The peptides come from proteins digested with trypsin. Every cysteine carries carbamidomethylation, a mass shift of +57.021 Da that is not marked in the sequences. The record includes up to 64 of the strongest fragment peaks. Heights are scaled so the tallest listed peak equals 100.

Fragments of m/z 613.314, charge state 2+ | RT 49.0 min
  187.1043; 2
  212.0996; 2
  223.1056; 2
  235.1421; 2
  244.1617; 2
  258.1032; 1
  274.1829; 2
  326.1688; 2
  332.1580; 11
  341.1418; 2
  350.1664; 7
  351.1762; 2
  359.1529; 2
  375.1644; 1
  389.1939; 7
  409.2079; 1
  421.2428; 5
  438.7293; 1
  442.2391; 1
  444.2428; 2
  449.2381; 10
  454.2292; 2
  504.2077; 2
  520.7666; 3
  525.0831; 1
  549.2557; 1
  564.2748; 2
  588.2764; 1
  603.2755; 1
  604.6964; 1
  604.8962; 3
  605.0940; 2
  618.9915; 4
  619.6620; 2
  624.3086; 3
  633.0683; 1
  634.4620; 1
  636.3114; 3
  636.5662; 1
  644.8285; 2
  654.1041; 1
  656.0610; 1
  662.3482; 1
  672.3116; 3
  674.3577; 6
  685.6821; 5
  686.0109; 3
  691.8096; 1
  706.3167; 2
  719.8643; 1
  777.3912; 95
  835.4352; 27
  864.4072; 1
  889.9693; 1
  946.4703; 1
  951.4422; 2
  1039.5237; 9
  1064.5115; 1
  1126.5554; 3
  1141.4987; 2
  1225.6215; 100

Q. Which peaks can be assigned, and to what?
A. 187.1043 is b2 | 274.1829 is y2 | 332.1580 is b3-H2O | 350.1664 is b3 | 375.1644 is int PNY | 389.1939 is y6++ | 421.2428 is a4 | 438.7293 is y7++ | 449.2381 is b4 | 504.2077 is int PNYE | 549.2557 is y4-NH3 | 603.2755 is int PNYEV | 777.3912 is y6 | 1039.5237 is y8 | 1126.5554 is y9

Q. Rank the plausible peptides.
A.
1) VSYVPNYEVR (prob. 99%)

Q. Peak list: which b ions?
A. b2, b3 and b4.